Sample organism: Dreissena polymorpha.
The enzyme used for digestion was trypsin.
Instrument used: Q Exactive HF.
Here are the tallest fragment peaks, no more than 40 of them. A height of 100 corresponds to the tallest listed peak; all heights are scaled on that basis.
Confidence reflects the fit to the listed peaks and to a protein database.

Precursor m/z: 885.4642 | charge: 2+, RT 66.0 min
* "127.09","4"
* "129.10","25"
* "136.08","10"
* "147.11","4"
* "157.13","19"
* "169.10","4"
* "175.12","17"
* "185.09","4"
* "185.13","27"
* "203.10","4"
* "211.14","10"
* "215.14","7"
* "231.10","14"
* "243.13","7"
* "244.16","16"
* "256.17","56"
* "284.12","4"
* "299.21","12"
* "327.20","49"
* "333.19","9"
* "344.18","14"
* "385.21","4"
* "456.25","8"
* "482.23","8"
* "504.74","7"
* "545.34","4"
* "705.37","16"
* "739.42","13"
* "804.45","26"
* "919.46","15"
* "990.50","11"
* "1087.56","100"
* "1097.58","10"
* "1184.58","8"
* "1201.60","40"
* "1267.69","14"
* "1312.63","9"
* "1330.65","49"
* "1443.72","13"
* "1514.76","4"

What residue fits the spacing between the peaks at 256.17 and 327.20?
The difference is 71.03, which corresponds to alanine (A), residue mass 71.04.

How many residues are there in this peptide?
The peptide is 17 residues long.

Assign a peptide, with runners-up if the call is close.
AIAAIENPADVC(+57.02)VISAR (99%)

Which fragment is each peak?
y10+ (1087.56), b3+ (256.17), b4+ (327.20), y12+ (1330.65), y11+ (1201.60), b2+ (185.13), y7+ (804.45), a2+ (157.13), y1+ (175.12), y6+ (705.37), y8+ (919.46), y13+ (1443.72), a4+ (299.21), y9+ (990.50), y3+ (333.19), y12-H2O+ (1312.63), y11-NH3+ (1184.58), internal IE-CO (215.14), internal IE (243.13), internal PAD (284.12), internal AAIE (385.21), internal PA (169.10), y14+ (1514.76), y5+ (545.34)

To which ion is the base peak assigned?
Ion y10+ is the peak at m/z 1087.56: the last 10 residues (PADVCVISAR), charge 1+.

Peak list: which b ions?
b2, b3 and b4.